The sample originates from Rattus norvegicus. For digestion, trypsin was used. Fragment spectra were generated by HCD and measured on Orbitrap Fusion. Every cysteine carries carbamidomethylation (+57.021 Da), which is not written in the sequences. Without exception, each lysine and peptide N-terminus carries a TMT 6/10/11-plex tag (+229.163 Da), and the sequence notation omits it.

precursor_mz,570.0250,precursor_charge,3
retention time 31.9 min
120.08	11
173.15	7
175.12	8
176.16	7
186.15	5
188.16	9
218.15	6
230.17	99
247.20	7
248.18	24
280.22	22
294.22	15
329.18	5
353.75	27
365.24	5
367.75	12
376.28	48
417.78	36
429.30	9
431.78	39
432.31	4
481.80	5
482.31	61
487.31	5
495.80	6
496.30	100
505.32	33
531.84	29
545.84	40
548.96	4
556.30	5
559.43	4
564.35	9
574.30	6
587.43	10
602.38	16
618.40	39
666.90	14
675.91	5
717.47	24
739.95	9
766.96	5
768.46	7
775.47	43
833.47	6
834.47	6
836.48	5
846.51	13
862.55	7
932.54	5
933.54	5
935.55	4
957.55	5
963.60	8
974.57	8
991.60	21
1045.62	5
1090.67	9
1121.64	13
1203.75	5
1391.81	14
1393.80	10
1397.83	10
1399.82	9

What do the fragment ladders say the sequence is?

The precursor appears at m/z 570.0250 with charge 3+; its neutral mass is 1707.053 Da.

Series: y; read from: C-terminus; start: water plus a proton (19.018):
y1 376.28: +357.26 = K(+229.16)
y2 505.32: +129.04 = E
y3 618.40: +113.08 = L/I
y4 717.47: +99.07 = V
y5 846.51: +129.04 = E
y6 974.57: +128.06 = Q
y7 1121.64: +147.07 = F
Delta (MH+ - last y): 586.42 = K(+229.16) with the terminal +229.16

b ions read from the N-terminal end; the starting point is a proton (1.007):
b1 587.43: +586.42 = K(+229.16) with the terminal +229.16
b3 862.55: +275.12 = a gap, perhaps F + Q
b4 991.60: +129.05 = E
b5 1090.67: +99.07 = V
b6 1203.75: +113.08 = L/I
Last b ion to whole peptide (MH+, less water): 486.30 = a gap, perhaps E + K(+229.16)

The matching sequence is KFQEVLEK, which has a calculated mass of 1707.054 Da. Telling L from I takes more than these masses.

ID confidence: 99%
Marked peaks: y1 (376.28), y2 (505.32), y3 (618.40), y4 (717.47), y5 (846.51), y6 (974.57), y7 (1121.64), b1 (587.43), b1^2+ (294.22), b2^2+ (367.75), b3 (862.55), b3^2+ (431.78), b4 (991.60), b4^2+ (496.30), b5 (1090.67), b5^2+ (545.84), b6 (1203.75), b6^2+ (602.38), b7^2+ (666.90), y2-H2O (487.31), y6-NH3 (957.55), a1 (559.43), a4 (963.60), parent-NH3^3+ (564.35), immonium F (120.08), intact tag (230.17)